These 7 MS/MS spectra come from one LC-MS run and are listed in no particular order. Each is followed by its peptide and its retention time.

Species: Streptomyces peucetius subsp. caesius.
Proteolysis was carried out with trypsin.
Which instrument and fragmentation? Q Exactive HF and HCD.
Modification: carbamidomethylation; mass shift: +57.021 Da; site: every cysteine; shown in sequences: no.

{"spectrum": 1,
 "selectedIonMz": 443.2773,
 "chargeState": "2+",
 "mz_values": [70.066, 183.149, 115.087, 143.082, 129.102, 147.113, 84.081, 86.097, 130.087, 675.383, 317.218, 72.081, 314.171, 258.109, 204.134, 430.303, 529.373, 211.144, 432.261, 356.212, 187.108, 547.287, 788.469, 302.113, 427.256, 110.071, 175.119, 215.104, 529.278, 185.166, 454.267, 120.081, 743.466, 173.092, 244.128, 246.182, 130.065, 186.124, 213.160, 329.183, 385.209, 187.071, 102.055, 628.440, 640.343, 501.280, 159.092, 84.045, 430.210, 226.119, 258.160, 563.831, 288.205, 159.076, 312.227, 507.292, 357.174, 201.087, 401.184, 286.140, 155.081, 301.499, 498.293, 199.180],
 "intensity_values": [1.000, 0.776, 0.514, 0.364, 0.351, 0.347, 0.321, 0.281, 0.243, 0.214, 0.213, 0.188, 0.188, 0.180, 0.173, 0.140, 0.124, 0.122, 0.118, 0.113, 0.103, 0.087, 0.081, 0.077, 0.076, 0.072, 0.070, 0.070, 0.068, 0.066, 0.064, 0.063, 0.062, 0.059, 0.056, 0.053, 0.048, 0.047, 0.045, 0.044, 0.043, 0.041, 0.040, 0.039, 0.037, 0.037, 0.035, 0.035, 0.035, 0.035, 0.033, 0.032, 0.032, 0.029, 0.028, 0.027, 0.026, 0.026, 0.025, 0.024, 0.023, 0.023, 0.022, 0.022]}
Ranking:
* AADVVILGK, 99%
Annotated peaks: {"Imm-V": 72.081, "Imm-K-NH3": 84.081, "Imm-L/I": 86.097, "a2+": 115.087, "y1-H2O+": 129.102, "y1-NH3+": 130.087, "b2+": 143.082, "y1+": 147.113, "y2-H2O+": 186.124, "y2-NH3+": 187.108, "y2+": 204.134, "b3+": 258.109, "int(ADV)": 286.140, "int(VVI)": 312.227, "int(DVV)": 314.171, "y3+": 317.218, "a4+": 329.183, "b4+": 357.174, "int(ADVV)": 385.209, "int(DVVI)": 427.256, "y4+": 430.303, "y5+": 529.373, "y6+": 628.440, "y7+": 743.466}
Retention time: 36.4 min

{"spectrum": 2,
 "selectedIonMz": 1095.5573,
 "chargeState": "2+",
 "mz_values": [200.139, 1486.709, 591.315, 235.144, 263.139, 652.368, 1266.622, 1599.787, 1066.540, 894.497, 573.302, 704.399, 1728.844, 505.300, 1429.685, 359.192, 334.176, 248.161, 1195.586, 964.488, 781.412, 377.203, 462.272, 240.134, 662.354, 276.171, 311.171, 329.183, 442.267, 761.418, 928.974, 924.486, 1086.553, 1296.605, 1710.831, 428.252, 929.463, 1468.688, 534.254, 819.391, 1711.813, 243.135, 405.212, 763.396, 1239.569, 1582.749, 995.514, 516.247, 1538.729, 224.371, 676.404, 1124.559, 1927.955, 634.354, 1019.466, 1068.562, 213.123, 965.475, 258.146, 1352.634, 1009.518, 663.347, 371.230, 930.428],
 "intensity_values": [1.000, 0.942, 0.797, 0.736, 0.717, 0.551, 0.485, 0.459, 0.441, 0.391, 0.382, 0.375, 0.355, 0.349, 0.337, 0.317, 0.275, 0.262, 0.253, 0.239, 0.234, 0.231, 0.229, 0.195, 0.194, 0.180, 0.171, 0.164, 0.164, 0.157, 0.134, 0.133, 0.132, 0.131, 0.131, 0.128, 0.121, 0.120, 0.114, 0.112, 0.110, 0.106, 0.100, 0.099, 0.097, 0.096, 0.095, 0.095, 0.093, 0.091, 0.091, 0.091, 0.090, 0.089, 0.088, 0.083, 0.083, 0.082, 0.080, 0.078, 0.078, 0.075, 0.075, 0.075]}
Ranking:
* YVAKELGYAEGDIEFKETK, 99%
Annotated peaks: {"int(AK)": 200.139, "a2+": 235.144, "int(KE-H2O)": 240.134, "int(EL)": 243.135, "y2+": 248.161, "int(KE)": 258.146, "b2+": 263.139, "int(FK)": 276.171, "int(AKE-H2O)": 311.171, "int(AKE)": 329.183, "b3+": 334.176, "y3-H2O+": 359.192, "int(KEL)": 371.230, "y3+": 377.203, "int(EFK)": 405.212, "int(VAKE)": 428.252, "int(AKEL)": 442.267, "b4+": 462.272, "y4+": 505.300, "int(EFKE)": 534.254, "b5-H2O+": 573.302, "b5+": 591.315, "y5-H2O+": 634.354, "y5+": 652.368, "a6+": 676.404, "b6+": 704.399, "b7+": 761.418, "y6-H2O+": 763.396, "y6+": 781.412, "y7+": 894.497, "b8+": 924.486, "y16++": 928.974, "y17++": 964.488, "b9+": 995.514, "y8+": 1009.518, "y9+": 1066.540, "parent-H2O++": 1086.553, "b10+": 1124.559, "y10+": 1195.586, "y11+": 1266.622, "b12+": 1296.605, "y12+": 1429.685, "y13-H2O+": 1468.688, "y13+": 1486.709, "b14+": 1538.729, "y14-NH3+": 1582.749, "y14+": 1599.787, "y15-H2O+": 1710.831, "y15-NH3+": 1711.813, "y15+": 1728.844, "y17+": 1927.955}
Retention time: 39.6 min

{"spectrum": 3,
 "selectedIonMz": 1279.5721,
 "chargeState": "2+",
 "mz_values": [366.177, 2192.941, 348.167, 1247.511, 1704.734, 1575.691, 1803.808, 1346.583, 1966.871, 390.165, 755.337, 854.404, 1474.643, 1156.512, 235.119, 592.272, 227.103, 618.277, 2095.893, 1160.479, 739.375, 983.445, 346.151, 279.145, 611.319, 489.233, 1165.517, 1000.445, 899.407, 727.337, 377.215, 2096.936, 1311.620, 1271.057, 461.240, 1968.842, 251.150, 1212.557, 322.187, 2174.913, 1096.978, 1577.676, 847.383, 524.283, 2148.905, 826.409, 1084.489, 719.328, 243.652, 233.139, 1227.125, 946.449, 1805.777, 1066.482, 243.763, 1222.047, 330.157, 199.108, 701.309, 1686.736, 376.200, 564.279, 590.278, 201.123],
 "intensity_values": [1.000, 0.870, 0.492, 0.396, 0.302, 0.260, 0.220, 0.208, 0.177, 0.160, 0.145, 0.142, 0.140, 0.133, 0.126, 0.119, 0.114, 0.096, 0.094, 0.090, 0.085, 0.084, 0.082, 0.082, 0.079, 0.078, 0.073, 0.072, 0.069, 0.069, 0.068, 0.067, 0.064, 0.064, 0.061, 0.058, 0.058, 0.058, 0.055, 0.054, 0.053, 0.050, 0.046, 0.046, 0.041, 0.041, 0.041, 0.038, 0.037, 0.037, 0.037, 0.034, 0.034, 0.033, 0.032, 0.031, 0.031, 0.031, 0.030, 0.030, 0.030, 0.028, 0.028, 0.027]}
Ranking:
* DIHPEYVETQVSCTCGASFTTR, 99%
Annotated peaks: {"int(PE-CO)": 199.108, "a2+": 201.123, "int(PE)": 227.103, "int(HP)": 235.119, "int(IH)": 251.150, "b3-H2O+": 348.167, "b3+": 366.177, "y3+": 377.215, "int(PEY)": 390.165, "int(PEYV)": 489.233, "y4+": 524.283, "a5+": 564.279, "b5+": 592.272, "y5+": 611.319, "int(PEYVE)": 618.277, "int(PEYVET)": 719.328, "a6+": 727.337, "y7+": 739.375, "b6+": 755.337, "a7+": 826.409, "b7+": 854.404, "y8+": 899.407, "b8+": 983.445, "y9+": 1000.445, "b9-H2O+": 1066.482, "b9+": 1084.489, "y19++": 1096.978, "y20-H2O++": 1156.512, "y10+": 1160.479, "y20++": 1165.517, "b10+": 1212.557, "y21++": 1222.047, "y11+": 1247.511, "parent-NH3++": 1271.057, "b11+": 1311.620, "y12+": 1346.583, "y13+": 1474.643, "y14+": 1575.691, "y15-H2O+": 1686.736, "y15+": 1704.734, "y16+": 1803.808, "y17+": 1966.871, "y18+": 2095.893, "y19+": 2192.941}
Retention time: 41.4 min

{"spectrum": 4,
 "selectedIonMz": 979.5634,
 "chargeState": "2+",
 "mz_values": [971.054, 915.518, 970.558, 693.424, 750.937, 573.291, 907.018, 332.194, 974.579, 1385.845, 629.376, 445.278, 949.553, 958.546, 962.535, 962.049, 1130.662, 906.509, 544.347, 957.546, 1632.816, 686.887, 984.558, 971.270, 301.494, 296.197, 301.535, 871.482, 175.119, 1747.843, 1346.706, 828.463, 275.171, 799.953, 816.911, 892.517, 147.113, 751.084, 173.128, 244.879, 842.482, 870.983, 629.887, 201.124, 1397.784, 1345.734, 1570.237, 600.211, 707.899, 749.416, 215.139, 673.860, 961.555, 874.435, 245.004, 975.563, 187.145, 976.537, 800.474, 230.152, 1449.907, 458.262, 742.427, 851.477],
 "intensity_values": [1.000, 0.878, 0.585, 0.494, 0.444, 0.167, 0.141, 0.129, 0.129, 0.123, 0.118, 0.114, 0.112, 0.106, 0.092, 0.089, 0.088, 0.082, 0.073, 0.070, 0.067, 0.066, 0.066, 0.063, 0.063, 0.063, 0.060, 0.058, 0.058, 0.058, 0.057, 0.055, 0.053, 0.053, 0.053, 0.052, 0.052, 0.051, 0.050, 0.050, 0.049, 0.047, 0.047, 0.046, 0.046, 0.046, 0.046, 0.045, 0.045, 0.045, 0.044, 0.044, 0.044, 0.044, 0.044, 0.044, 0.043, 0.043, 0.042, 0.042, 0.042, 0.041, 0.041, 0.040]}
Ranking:
* KLTDDVRRPYAVVLGGAK, 99%
Annotated peaks: {"y1+": 147.113, "int(LT-CO)": 187.145, "y2-NH3+": 201.124, "int(LT)": 215.139, "y3+": 275.171, "y4+": 332.194, "y5+": 445.278, "b4+": 458.262, "y6+": 544.347, "b5+": 573.291, "y13++": 693.424, "b12++": 707.899, "y14-NH3++": 742.427, "y14++": 750.937, "b7+": 828.463, "b15++": 842.482, "b16++": 870.983, "b16++ M+1": 871.482, "b17++": 906.509, "y17-NH3++": 907.018, "y17++": 915.518, "y10-NH3+": 957.546, "parent-H2O++": 970.558, "parent-NH3++": 971.054, "y10+": 974.579, "b8+": 984.558, "y11+": 1130.662, "y13+": 1385.845}
Retention time: 38.4 min

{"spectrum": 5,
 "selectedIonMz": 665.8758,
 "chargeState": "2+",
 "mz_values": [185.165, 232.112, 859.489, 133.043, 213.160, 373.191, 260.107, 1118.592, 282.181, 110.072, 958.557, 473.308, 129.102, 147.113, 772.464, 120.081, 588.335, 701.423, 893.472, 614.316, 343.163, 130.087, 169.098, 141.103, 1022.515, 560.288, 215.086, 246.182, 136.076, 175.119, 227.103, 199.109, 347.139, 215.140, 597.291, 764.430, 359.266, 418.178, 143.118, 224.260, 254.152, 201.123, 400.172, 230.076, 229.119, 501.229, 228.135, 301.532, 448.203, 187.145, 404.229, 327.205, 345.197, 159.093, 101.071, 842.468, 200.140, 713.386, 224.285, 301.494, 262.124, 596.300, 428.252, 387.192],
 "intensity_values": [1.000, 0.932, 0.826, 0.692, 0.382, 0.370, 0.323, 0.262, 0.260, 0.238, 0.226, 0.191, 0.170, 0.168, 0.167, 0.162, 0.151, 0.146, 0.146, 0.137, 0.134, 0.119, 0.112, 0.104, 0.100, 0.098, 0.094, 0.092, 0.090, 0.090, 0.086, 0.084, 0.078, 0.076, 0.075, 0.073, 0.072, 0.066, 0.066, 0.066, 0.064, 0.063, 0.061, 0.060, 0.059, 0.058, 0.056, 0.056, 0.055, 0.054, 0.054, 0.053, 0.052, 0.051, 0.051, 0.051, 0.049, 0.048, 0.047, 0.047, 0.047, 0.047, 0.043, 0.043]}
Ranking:
* LVCVSAIDNLVK, 99%
Annotated peaks: {"y1-H2O+": 129.102, "y1-NH3+": 130.087, "Imm-C(cam)": 133.043, "y1+": 147.113, "a2+": 185.165, "int(NL-CO)": 200.140, "int(ID-CO)": 201.123, "b2+": 213.160, "int(NL)": 228.135, "int(ID)": 229.119, "int(DN)": 230.076, "int(VC-CO)": 232.112, "y2+": 246.182, "int(VC)": 260.107, "int(NLV)": 327.205, "int(IDN)": 343.163, "a3+": 345.197, "int(CVS)": 347.139, "y3+": 359.266, "b3+": 373.191, "int(CVSA)": 418.178, "y4+": 473.308, "y5+": 588.335, "y6+": 701.423, "y7+": 772.464, "y8-NH3+": 842.468, "y8+": 859.489, "y9+": 958.557, "y10+": 1118.592}
Retention time: 53.0 min

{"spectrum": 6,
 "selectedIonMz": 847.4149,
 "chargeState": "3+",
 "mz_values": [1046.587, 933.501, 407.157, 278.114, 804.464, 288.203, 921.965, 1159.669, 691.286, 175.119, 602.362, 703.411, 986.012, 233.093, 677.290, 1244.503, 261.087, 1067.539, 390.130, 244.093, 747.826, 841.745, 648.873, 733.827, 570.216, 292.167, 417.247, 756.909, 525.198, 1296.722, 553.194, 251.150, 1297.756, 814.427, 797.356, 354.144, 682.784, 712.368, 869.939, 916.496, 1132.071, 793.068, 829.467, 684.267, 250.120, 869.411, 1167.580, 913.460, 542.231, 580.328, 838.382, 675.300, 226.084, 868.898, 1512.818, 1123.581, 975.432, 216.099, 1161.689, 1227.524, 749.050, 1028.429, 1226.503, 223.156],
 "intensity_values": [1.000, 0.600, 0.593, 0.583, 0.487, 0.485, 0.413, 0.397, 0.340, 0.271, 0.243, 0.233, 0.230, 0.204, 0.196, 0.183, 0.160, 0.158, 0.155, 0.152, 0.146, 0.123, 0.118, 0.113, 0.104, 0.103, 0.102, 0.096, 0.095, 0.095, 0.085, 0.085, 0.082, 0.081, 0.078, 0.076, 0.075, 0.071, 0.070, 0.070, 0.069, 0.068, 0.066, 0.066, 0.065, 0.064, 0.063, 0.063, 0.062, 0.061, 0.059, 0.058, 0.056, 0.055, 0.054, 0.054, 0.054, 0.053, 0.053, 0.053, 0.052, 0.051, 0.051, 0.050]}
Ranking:
* YNEYKSQDSEHLLETTGKELR, 99%
Annotated peaks: {"y1+": 175.119, "int(SQ)": 216.099, "int(HL-CO)": 223.156, "int(NE-H2O)": 226.084, "int(NE)": 244.093, "a2+": 250.120, "int(HL)": 251.150, "b2-NH3+": 261.087, "b2+": 278.114, "y2+": 288.203, "int(YK)": 292.167, "int(SEH)": 354.144, "b3-NH3+": 390.130, "b3+": 407.157, "y3+": 417.247, "b4-NH3+": 553.194, "b4+": 570.216, "y10++": 580.328, "y5+": 602.362, "y11++": 648.873, "b11-NH3++": 682.784, "b11++": 691.286, "y6+": 703.411, "b12++": 747.826, "y13++": 756.909, "y7+": 804.464, "y14++": 814.427, "parent-NH3+++": 841.745, "b14++": 868.898, "y15-NH3++": 869.939, "y16-NH3++": 913.460, "y16++": 921.965, "y8+": 933.501, "y17++": 986.012, "b8+": 1028.429, "y9+": 1046.587, "y18++": 1067.539, "y19++": 1132.071, "y10+": 1159.669, "b10-H2O+": 1226.503, "b10+": 1244.503, "y11+": 1296.722, "y13+": 1512.818}
Retention time: 34.6 min

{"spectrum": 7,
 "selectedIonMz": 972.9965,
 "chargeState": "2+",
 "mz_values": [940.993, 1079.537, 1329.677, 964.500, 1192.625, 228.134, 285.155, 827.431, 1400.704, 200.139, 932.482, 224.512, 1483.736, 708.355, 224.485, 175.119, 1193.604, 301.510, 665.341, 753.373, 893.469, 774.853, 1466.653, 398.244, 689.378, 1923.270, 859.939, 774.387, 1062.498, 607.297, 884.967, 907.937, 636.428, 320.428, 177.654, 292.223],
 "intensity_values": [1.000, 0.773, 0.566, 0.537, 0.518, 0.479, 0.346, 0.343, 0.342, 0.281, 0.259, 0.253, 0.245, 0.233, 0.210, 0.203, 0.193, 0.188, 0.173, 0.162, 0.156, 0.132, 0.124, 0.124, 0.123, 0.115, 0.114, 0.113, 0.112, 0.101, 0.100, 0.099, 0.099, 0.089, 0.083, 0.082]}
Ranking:
* NIGIM(ox)AHIDAGKTTTTER, 99%
Annotated peaks: {"y1+": 175.119, "a2+": 200.139, "b2+": 228.134, "b3+": 285.155, "b4+": 398.244, "y5+": 607.297, "y12++": 665.341, "b7-CH4SO+": 689.378, "y6+": 708.355, "b7+": 753.373, "y14++": 774.387, "y8+": 893.469, "parent-CH4SO++": 940.993, "y9+": 964.500, "y10-NH3+": 1062.498, "y10+": 1079.537, "y11+": 1192.625, "y12+": 1329.677, "y13+": 1400.704}
Retention time: 29.4 min